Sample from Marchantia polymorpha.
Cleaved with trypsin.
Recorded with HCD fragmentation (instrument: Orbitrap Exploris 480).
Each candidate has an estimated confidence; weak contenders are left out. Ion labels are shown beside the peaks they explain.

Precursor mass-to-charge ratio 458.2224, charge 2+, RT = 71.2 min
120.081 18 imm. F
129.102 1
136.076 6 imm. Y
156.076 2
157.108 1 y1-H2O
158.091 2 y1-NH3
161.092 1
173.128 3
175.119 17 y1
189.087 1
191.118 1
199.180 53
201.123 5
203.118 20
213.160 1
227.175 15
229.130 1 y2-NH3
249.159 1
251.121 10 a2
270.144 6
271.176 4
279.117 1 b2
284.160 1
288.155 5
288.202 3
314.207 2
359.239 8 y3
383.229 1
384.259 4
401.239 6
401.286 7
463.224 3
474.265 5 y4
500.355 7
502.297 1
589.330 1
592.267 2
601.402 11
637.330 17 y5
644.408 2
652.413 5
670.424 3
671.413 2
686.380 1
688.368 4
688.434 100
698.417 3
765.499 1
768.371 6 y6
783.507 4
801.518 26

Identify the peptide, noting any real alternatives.
FMYDLAR
Conf.: 0.98
Probably co-isolated: ILSTVLIR (2+), giving b2 227.175, y2 288.202, b3 314.207, y3 401.286, y4 500.355, y5 601.402, y6 688.434, y7 801.518